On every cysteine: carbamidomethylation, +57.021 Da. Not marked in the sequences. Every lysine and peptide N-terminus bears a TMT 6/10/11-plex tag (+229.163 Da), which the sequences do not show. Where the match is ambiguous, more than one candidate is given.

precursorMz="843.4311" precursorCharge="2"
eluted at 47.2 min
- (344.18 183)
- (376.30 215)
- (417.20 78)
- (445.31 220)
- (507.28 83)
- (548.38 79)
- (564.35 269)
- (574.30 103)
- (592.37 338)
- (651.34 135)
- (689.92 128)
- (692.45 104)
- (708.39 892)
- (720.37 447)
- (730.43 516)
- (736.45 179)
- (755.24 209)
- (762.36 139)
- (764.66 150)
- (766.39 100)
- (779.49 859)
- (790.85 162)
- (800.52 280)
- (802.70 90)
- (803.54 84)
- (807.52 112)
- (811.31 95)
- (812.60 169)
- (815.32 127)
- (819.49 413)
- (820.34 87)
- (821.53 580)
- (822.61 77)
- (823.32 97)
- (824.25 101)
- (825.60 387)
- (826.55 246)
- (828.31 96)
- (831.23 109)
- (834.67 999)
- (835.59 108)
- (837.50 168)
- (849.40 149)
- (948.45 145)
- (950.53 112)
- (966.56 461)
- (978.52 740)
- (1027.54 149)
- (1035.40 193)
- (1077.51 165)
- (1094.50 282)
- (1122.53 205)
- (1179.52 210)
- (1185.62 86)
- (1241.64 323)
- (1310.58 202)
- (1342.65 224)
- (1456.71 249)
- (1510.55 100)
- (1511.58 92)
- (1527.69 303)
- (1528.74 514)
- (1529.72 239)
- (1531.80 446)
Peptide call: NTFQEEGSGMK - high
Modifications: only the fixed ones
Formula: C66[13C]8H118N16[15N]2O24S
Calculated mass: 1684.8496 Da
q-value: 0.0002
Observed mass: 1684.848 Da
Ion assignments: y1 376.30; y2 507.28; y4 651.34; y5 708.39; y6 837.50; y7 966.56; y8 1094.50; y9 1241.64; y10 1342.65; b1 344.18; b2 445.31; b3 592.37; b4 720.37; b5 849.40; b6 978.52; b7 1035.40; b8 1122.53; b9 1179.52; b10 1310.58; y7-H2O 948.45; y8-NH3 1077.51; b3-H2O 574.30; a2 417.20; a4 692.45; a6 950.53; y3 or a3 564.35; p-H2O++ 834.67

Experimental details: Biological source: Homo sapiens. Sample conditions: fraction: 17. Protein cleavage by trypsin. MS2 spectra: CID, acquired on Orbitrap Fusion Lumos. The fragment scans are low resolution (about ±0.5 m/z).